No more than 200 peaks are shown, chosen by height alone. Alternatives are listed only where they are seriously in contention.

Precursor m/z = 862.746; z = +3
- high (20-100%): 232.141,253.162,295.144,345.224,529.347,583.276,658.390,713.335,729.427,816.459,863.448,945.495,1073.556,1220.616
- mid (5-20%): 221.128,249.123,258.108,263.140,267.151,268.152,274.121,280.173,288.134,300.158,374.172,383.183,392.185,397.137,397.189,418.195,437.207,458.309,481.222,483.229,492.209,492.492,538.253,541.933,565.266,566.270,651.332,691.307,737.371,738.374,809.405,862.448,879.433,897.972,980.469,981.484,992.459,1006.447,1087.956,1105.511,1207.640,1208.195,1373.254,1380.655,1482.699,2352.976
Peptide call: LADFTGSQWVTC[Carbamidomethyl]FQESAEALLGR, 99%
Modifications: carbamidomethylation on C12
Formula: C114H172N30O37S
Calculated mass: 2585.2220 Da
Intensity explained: 46%
Backbone bonds with an ion: 14 of 22
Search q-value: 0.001
Observed mass: 2585.216 Da
Termini: one end was not made by the enzyme
Fragment ions:
- 232.141: y2
- 345.224: y3
- 458.309: y4
- 529.347: y5
- 658.390: y6
- 729.427: y7
- 816.459: y8
- 945.495: y9
- 1073.556: y10
- 1220.616: y11
- 1380.655: y12
- 300.158: b3
- 1006.447: b9
- 1105.511: b10
- 221.128: int FT-CO
- 249.123: int FT
- 258.108: int QE
- 492.209: int FQES

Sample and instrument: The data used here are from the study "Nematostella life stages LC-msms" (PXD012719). The material is from Nematostella vectensis. Eggs dejellied with cysteine; lysis in 8 M urea/ammonium bicarbonate, DTT/iodoacetamide, trypsin digestion, C18 StageTip desalting; nanoUHPLC 180-min gradient on 50 cm PepMap C18, Q Exactive Plus, data-dependent top-15 HCD. Enzymatic digestion was performed using trypsin. Processing: isotope clusters collapsed and converted to charge 1; other peaks left as measured.